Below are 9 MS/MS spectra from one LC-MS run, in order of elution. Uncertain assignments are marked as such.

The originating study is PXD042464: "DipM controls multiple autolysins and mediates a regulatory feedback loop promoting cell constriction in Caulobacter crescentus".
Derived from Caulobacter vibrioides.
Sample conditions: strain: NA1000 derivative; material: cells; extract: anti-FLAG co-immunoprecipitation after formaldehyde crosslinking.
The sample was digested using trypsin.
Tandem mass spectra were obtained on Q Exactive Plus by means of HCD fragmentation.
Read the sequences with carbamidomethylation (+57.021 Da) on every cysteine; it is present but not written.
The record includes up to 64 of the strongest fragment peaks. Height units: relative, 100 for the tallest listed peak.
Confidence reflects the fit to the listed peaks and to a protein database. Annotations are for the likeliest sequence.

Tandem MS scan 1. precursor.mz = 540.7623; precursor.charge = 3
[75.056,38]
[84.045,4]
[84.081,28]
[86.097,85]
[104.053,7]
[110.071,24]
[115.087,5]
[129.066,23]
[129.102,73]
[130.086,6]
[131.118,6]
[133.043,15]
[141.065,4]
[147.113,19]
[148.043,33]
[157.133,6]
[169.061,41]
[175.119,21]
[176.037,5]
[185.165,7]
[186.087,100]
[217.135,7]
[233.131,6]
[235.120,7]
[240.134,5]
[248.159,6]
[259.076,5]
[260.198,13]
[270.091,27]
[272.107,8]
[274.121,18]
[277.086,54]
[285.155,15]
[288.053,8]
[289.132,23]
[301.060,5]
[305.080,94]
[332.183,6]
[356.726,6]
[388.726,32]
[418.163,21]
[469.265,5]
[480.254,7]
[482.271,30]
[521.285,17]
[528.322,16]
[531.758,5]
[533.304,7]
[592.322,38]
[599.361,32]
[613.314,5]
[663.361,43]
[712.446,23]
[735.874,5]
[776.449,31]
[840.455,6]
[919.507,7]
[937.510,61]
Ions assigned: -
Top candidate: no reliable match
Neutral mass: 1619.265 Da

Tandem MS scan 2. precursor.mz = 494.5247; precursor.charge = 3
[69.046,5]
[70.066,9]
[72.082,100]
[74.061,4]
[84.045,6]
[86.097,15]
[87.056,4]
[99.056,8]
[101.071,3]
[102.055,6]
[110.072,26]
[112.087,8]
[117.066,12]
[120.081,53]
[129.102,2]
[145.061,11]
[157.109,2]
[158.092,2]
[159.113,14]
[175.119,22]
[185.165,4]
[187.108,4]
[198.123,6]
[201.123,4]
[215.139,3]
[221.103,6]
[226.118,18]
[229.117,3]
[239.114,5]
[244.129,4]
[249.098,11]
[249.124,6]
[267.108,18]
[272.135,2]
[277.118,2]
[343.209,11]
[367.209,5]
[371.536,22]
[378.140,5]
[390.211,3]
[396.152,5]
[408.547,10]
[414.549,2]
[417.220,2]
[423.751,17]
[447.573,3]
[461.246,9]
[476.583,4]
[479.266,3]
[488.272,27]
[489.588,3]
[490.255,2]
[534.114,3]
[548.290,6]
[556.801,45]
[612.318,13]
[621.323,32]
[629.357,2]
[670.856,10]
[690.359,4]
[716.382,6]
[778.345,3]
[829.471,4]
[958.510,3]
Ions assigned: -
Top candidate: unidentified
Neutral mass: 1480.552 Da

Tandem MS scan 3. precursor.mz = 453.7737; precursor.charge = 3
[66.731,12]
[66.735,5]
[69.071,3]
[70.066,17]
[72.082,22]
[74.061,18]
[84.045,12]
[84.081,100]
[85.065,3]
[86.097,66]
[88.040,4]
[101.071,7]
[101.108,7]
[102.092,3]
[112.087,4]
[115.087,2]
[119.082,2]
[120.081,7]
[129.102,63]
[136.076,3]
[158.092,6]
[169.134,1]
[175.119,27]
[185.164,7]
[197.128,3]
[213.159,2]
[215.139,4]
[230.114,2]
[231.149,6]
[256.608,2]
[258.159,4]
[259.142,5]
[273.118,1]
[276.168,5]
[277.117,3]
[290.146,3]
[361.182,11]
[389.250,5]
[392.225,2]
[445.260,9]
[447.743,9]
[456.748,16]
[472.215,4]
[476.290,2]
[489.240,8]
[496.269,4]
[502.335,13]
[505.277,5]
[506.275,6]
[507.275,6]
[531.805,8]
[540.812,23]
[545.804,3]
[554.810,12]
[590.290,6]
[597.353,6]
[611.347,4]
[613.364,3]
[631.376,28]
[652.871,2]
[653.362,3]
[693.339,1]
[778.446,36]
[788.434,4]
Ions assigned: -
Top candidate: unassigned
Neutral mass: 1358.299 Da

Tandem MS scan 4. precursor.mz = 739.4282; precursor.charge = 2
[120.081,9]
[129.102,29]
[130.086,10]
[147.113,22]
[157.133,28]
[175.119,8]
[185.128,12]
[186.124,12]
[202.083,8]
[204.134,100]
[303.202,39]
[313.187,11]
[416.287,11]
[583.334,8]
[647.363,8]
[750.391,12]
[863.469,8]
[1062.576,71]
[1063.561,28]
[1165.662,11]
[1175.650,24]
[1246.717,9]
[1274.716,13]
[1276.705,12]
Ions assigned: 147.11 is y1, 204.13 is y2, 303.20 is y3, 416.29 is y4, 1165.66 is y11, 583.33 is y11(2+), 647.36 is y12(2+), 185.13 is b2, 313.19 is b3, 1062.58 is b10, 1175.65 is b11, 1274.72 is b12, 129.10 is y1-18, 130.09 is y1-17, 186.12 is y2-18, 1276.71 is y12-17, 157.13 is a2, 1246.72 is a12
Top candidate: AIQPNRPVADIVGK
Assignment confidence: highly likely
Precursor error: +0.4 ppm; Organism: Caulobacter vibrioides; Neutral mass: 1476.842 Da

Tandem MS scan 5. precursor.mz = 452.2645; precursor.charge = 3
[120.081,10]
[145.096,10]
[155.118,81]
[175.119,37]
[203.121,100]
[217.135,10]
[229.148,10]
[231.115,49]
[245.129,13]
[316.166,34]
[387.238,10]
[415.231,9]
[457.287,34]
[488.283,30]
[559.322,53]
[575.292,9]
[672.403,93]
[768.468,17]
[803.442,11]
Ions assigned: -
Top candidate: no confident match
Neutral mass: 1353.772 Da

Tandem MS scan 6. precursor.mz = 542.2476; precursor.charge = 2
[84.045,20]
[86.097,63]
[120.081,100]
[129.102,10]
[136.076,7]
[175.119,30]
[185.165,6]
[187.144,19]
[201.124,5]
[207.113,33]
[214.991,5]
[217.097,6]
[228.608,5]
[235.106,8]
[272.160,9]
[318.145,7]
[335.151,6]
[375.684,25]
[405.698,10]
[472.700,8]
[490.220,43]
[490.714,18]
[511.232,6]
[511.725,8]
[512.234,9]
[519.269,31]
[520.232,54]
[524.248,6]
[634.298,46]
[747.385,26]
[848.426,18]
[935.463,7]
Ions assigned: -
Top candidate: no peptide assigned
Neutral mass: 1082.481 Da

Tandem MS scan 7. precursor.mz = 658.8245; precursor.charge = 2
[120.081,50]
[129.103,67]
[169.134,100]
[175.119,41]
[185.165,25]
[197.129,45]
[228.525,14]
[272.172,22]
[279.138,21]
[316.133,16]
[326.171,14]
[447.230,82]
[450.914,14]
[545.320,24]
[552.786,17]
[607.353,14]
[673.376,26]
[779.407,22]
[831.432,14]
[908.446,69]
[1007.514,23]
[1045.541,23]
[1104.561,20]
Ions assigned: -
Top candidate: no reliable match
Neutral mass: 1315.634 Da

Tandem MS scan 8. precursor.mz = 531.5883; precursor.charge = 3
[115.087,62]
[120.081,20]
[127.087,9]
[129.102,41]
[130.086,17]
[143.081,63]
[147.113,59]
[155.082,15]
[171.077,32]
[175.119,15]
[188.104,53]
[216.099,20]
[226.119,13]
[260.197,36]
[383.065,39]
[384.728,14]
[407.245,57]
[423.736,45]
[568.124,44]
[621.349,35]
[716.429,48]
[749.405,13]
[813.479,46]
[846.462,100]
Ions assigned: -
Top candidate: unassigned
Neutral mass: 1591.743 Da

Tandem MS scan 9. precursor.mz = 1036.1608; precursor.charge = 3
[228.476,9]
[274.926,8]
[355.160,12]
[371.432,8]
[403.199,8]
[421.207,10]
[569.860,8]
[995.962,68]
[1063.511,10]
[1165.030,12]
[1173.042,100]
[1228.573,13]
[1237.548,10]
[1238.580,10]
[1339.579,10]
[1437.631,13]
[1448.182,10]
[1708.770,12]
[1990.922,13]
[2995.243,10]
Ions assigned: 1063.51 is y8, 1437.63 is y11, 1708.77 is y14, 1990.92 is y17, 995.96 is y17(2+), 1173.04 is y21(2+), 1237.55 is y22(2+), 1228.57 is y22-18(2+), 355.16 is int(PGEA), 421.21 is int(SSFV)
Top candidate: VLSSFVEPGEAPGQGTIVCDEEEIMEKR
Assignment confidence: about even
Neutral mass: 3105.461 Da